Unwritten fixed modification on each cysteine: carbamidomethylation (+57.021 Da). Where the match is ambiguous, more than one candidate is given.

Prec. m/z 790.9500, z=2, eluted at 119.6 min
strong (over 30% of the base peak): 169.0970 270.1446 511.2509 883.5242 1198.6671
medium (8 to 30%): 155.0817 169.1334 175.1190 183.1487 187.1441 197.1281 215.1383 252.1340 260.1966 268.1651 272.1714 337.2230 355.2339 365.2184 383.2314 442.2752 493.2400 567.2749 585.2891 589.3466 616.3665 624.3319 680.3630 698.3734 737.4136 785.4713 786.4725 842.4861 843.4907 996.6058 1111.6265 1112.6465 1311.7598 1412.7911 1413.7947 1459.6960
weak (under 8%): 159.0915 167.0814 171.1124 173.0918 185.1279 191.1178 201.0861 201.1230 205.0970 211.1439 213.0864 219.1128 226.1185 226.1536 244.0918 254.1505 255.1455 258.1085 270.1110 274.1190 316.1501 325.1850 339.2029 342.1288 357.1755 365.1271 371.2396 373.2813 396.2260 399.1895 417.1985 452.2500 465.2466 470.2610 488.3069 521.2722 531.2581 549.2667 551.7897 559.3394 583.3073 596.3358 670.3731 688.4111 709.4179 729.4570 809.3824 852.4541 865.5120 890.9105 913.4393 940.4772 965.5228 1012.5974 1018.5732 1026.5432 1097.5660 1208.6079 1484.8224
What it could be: {"PATLSDLPGLGADILK": 0.99}
Monoisotopic mass: 1579.8821 Da | Explained intensity: 64% | Protein's organism: Ruegeria pomeroyi | Order not shown by the fragments: P1-A2, L15-K16
Explained peaks: {"260.20": "y2", "373.28": "y3", "488.31": "y4", "559.34": "y5", "616.37": "y6", "729.46": "y7", "786.47": "y8", "883.52": "y9", "996.61": "y10", "1111.63": "y11", "1198.67": "y12", "1311.76": "y13", "1412.79": "y14", "169.10": "b2", "270.14": "b3", "383.23": "b4", "470.26": "b5", "585.29": "b6", "698.37": "b7", "852.45": "b9", "965.52": "b10", "1208.61": "b13", "865.51": "y9-18", "252.13": "b3-18", "365.22": "b4-18", "452.25": "b5-18", "567.27": "b6-18", "680.36": "b7-18", "355.23": "a4", "670.37": "a7", "155.08": "internal-PG", "171.11": "internal-GL", "173.09": "internal-AT", "183.15": "internal-LP-28", "187.14": "internal-TL-28", "197.13": "internal-TL-18", "201.12": "internal-LS", "211.14": "internal-LP", "215.14": "internal-TL", "244.09": "internal-GAD", "268.17": "internal-LPG", "316.15": "internal-LSD", "325.19": "internal-PGLG", "357.18": "internal-LGAD", "396.23": "internal-PGLGA", "417.20": "internal-TLSD", "511.25": "internal-PGLGAD", "1413.79": "y14 13C"}

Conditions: Species in the dataset: Alteromonas macleodii and Ruegeria pomeroyi DSS-3. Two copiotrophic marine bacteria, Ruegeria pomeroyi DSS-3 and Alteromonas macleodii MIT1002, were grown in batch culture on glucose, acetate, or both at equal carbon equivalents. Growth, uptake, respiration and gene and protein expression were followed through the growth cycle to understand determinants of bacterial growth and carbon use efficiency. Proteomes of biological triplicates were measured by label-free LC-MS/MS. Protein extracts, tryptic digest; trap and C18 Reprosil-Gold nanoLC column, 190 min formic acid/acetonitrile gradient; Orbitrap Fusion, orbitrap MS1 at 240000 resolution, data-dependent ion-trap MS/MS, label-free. Experimental condition: strain: DSS-3; material: cells; medium: acetate. Digestion enzyme: trypsin. Note that the instrument was Orbitrap Fusion.